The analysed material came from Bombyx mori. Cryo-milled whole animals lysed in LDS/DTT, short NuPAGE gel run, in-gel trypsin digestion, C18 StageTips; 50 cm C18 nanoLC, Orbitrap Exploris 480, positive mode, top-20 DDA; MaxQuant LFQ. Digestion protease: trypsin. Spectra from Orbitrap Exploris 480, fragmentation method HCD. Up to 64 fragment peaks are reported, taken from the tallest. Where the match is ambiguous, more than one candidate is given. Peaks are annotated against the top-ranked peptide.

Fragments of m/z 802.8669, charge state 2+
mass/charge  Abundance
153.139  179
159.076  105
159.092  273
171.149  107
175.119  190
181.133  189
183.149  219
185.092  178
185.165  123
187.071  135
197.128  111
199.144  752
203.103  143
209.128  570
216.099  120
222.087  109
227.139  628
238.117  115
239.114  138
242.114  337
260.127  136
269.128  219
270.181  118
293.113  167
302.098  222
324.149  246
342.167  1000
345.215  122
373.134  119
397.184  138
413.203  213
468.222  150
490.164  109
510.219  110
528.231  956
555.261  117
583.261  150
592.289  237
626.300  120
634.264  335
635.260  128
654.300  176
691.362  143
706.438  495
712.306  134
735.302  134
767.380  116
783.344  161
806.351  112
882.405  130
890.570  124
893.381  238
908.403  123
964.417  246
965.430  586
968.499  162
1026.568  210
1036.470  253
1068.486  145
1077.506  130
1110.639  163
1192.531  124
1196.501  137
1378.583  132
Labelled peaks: 634.264 -> y4, 806.351 -> y6, 893.381 -> y7, 964.417 -> y8, 1077.506 -> y9, 1192.531 -> y10, 1378.583 -> y12, 227.139 -> b2, 342.167 -> b3, 413.203 -> b4, 528.231 -> b5, 293.113 -> y2-H2O, 209.128 -> b2-H2O, 510.219 -> b5-H2O, 199.144 -> a2, 159.076 -> int AS, 187.071 -> int AD, 239.114 -> int TH, 242.114 -> int SAT-H2O, 260.127 -> int SAT, 302.098 -> int DAD, 373.134 -> int ADAD, 397.184 -> int SATH, 159.092 -> imm. W
Ranked matches: {"(+42.01)-LADADLASATHWEY": "probable, 85%"}
Modified residues: acetylation on the N-terminus
Chemical formula: C72H101N17O25
Theoretical neutral mass: 1603.7155 Da
Precursor error: +2.4 ppm
Matched intensity: 51%
Protein match: Fascin (A0A8R2M300)
Protein positions: 498-511
Protein's organism: Bombyx mori
Neutral mass: 1603.719 Da
Residues the ladder does not order: L1-A2, A9-T10, H11-Y14